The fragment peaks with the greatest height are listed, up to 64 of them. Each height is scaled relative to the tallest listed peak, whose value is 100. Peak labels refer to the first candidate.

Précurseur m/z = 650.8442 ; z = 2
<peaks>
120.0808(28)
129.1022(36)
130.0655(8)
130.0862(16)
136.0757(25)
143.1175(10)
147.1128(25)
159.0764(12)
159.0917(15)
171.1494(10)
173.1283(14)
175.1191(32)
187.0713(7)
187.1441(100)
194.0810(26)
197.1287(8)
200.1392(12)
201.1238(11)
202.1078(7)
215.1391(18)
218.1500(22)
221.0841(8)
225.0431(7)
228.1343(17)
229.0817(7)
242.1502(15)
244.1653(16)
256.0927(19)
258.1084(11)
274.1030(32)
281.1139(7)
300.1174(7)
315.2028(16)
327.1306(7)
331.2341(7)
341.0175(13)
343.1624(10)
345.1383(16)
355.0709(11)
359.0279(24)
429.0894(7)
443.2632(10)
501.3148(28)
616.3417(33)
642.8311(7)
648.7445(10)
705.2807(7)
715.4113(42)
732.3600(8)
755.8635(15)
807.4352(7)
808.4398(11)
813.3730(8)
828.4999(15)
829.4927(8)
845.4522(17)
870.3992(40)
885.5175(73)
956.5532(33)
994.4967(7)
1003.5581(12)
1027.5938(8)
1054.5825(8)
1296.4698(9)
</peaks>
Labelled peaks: y1 (175.1191); y5 (501.3148); y6 (616.3417); y7 (715.4113); y8 (828.4999); y9 (885.5175); y9++ (443.2632); y10 (956.5532); y11 (1027.5938); b2 (159.0764); b3 (274.1030); b4 (345.1383); b3-H2O (256.0927); b4-H2O (327.1306); internal AGL (242.1502); internal DAA (258.1084)
Candidate peptides:
1. ASDAAGLVDAALAR (prob. 0.99)
PTMs: none
Monoisotopic mass: 1299.6783 Da
Intensity explained: 35%
Residues the ladder does not order: A1-S2, A10-A13

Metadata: Digested with trypsin. Which instrument and fragmentation? Q Exactive HF and HCD.